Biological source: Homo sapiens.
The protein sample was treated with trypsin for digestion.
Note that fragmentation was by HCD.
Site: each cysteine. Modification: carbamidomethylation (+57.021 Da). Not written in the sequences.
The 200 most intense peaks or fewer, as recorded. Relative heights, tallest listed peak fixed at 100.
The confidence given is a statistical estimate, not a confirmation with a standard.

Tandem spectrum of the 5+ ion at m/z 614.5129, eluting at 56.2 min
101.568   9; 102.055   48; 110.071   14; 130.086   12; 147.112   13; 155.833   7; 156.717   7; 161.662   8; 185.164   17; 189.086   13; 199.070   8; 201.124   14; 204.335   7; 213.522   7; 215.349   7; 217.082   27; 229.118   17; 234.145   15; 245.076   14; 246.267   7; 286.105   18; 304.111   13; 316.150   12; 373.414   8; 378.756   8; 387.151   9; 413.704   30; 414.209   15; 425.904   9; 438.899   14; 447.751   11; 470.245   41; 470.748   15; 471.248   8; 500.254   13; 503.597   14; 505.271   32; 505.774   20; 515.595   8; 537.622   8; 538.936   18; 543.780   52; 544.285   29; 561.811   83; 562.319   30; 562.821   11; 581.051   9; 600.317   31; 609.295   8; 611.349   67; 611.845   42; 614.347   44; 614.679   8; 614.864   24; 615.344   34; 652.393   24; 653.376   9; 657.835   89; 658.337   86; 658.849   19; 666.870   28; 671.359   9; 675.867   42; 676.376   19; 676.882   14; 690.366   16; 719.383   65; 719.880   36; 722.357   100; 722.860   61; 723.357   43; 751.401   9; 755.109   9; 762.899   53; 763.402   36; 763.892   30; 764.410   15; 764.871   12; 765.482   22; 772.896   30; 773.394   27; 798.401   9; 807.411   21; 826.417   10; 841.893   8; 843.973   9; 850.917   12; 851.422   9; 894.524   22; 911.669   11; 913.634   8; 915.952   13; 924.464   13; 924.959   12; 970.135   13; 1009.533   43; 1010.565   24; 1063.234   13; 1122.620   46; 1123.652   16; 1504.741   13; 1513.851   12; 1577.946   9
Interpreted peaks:
- 102.055: Imm-E
- 110.071: Imm-H
- 130.086: y1-NH3
- 147.112: y1
- 189.086: int. TS
- 199.070: int. SE-H2O
- 201.124: int. ID-CO
- 217.082: int. SE
- 229.118: int. ID
- 234.145: y2
- 245.076: int. DE
- 286.105: int. SSE-H2O
- 304.111: int. SSE
- 316.150: int. SEV
- 413.704: b8 2+
- 414.209: b8 2+ 13C
- 447.751: y7 2+
- 470.245: b9 2+
- 470.748: b9 2+ 13C
- 471.248: int. LDEL
- 505.271: y8 2+
- 505.774: y8 2+ 13C
- 515.595: b14 3+
- 543.780: b10 2+
- 544.285: b10 2+ 13C
- 561.811: y9 2+
- 600.317: b11 2+
- 611.349: y10 2+
- 657.835: b12 2+
- 658.337: b12 2+ 13C
- 666.870: y11-H2O 2+
- 675.867: y11 2+
- 719.383: y12 2+
- 719.880: y12 2+ 13C
- 722.357: b13 2+
- 722.860: b13 2+ 13C
- 723.357: b13 2+ 13C2
- 762.899: y13 2+
- 763.402: y13 2+ 13C
- 850.917: b16-H2O 2+
- 851.422: b16-H2O 2+ 13C
- 1009.533: y8
- 1122.620: y9
Peptide matches:
1. M[Oxidation]AGRSVAHLFIDETSSEVLDELYRVSK (0.99)
PTMs: oxidation on M1; Monoisotopic mass: 3067.5285 Da; Mass error: -0.1 ppm; Explained intensity: 62%; Protein match: Tumor necrosis factor alpha-induced protein 8-like protein 2 (TNFAIP8L2, Q6P589); Neutral mass: 3067.528 Da